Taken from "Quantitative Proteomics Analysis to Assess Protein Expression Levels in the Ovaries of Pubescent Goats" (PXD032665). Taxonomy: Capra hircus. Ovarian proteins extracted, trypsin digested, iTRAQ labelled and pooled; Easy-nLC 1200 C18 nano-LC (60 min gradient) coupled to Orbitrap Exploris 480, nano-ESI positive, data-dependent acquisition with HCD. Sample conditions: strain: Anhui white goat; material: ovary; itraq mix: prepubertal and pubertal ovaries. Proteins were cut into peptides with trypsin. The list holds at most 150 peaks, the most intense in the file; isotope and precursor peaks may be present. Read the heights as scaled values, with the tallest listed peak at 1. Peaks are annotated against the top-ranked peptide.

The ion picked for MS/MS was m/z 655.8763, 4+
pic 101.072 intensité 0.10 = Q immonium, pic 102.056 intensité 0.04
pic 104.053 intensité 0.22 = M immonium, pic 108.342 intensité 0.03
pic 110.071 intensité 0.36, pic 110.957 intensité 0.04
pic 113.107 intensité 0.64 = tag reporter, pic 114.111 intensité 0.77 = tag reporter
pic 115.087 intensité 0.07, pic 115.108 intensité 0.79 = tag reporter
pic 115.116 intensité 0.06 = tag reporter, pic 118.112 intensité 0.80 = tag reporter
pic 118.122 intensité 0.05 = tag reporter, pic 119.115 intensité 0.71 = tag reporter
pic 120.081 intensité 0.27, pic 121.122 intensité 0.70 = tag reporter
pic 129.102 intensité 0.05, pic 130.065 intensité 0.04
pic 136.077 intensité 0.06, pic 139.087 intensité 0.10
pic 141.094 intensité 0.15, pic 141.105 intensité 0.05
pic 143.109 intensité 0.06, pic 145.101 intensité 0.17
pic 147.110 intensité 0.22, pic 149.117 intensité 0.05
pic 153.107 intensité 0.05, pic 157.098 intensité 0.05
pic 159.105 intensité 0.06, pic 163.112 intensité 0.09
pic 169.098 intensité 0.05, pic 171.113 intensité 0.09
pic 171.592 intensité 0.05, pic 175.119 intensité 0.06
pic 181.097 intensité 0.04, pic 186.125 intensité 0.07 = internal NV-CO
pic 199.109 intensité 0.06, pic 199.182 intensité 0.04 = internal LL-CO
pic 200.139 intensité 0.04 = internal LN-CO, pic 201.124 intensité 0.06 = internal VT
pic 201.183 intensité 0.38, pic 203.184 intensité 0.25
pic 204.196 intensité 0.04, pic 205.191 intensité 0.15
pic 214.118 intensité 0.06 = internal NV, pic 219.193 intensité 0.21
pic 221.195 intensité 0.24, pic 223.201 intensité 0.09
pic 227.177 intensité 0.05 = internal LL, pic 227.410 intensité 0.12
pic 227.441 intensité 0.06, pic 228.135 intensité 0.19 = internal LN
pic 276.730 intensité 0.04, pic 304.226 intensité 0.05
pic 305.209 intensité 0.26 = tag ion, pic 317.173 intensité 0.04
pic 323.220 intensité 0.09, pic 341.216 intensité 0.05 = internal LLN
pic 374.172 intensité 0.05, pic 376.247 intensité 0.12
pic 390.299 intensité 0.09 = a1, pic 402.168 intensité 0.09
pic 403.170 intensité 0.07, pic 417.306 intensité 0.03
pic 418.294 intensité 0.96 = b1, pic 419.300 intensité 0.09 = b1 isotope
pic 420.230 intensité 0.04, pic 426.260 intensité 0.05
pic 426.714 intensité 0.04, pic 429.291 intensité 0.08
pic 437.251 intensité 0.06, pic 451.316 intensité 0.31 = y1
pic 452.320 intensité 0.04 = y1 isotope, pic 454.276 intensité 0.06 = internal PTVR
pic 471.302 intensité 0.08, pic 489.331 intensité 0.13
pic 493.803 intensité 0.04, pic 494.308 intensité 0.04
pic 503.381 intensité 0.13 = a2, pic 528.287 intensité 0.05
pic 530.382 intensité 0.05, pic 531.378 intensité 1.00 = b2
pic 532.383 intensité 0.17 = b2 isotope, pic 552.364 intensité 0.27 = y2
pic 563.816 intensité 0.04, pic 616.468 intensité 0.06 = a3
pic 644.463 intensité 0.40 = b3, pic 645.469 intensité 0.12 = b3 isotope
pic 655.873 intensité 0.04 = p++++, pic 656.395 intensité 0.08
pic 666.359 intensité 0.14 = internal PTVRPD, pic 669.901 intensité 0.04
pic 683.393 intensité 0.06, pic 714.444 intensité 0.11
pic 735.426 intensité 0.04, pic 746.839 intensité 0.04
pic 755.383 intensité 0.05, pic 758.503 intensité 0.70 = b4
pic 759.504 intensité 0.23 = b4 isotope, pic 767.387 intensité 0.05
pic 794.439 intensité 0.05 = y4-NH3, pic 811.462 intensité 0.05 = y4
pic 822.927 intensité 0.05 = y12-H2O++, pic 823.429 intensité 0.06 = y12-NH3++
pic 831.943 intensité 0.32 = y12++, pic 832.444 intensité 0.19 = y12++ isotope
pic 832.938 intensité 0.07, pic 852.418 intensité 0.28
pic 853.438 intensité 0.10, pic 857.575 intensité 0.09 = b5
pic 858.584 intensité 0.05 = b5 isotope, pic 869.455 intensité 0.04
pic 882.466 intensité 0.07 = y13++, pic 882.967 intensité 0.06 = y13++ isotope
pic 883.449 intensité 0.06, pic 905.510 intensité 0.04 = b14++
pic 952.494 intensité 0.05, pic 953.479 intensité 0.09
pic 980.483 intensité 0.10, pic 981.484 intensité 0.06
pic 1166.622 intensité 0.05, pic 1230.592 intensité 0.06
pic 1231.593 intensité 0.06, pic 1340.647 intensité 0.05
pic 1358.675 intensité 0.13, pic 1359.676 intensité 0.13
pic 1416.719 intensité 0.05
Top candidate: (+304.21)-LLLNVTPTVRPDADQMTK(+304.21)
Confidence: 99%
Next best: none found
Mods: an iTRAQ 8-plex tag on the N-terminus and an iTRAQ 8-plex tag on K18
Elemental formula: C101[13C]14H198N30[15N]2O34S
Monoisotopic mass: 2619.4879 Da
Precursor error: -4.5 ppm
Matched intensity: 62%
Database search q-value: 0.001
Protein match: SCY1 like pseudokinase 2 (SCYL2, A0A452FN04)
Position in protein: 243-260
Stretches of unproven order: P7-D14, Q15-M16